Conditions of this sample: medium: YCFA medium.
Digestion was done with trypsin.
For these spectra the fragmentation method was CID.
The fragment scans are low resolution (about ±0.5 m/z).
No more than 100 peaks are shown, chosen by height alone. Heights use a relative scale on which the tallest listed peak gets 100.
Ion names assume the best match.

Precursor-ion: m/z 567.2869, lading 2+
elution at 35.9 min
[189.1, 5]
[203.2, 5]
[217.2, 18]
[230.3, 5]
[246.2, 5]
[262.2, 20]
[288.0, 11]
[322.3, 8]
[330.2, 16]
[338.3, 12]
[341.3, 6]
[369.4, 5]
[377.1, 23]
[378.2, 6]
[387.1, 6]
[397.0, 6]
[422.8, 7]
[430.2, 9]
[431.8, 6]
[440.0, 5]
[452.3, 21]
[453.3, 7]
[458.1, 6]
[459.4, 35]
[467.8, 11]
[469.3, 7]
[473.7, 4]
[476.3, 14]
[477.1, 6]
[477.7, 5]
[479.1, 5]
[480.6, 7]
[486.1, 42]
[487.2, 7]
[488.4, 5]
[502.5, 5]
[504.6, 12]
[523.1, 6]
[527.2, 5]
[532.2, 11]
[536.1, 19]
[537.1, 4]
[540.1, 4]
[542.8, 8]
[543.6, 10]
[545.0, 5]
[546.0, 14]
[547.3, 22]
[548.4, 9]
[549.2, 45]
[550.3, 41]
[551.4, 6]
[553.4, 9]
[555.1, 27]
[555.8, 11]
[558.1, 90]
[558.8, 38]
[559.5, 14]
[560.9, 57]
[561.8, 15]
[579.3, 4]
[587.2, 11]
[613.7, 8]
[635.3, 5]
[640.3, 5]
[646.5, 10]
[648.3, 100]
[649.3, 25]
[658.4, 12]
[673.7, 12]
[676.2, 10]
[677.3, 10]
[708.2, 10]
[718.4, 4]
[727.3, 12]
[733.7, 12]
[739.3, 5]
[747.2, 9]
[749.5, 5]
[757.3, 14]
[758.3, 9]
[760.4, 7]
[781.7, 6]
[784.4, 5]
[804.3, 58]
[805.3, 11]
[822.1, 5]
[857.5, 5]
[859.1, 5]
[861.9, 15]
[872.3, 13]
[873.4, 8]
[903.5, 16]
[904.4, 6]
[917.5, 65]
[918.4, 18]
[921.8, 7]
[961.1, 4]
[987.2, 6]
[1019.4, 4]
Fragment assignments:
mz,ion
262.2,y2 +DK
377.1,y3 +D
476.3,y4 +V
547.3,y5 +A
648.3,y6 +T
804.3,y8 +GV
917.5,y9 +L
459.4,y9^2
217.2,b2 +SE
330.2,b3 +L
387.1,b4 +G
486.1,b5 +V
587.2,b6 +T
658.4,b7 +A
757.3,b8 +V
872.3,b9 +D
640.3,b7-18
189.1,a2
558.1,precursor-18^2
378.2,y3 iso1
477.1,y4 iso1
487.2,b5 iso1
548.4,y5 iso1
649.3,y6 iso1
758.3,b8 iso1
805.3,y8 iso1
873.4,b9 iso1
918.4,y9 iso1
Putative peptide: SELGVTAVDDK 99%
Modified residues: none | Theoretical neutral mass: 1132.5612 Da | Mass error: -1.7 ppm | Explained intensity: 47% | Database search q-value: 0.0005 | Protein match: Oligopeptide transport system substrate-binding protein (SAMN02745229_03056, A0A1M6B0Y4) | Position in protein: 173-183 | Observed mass: 1132.559 Da | Order taken from the database: S1-E2, D10-K11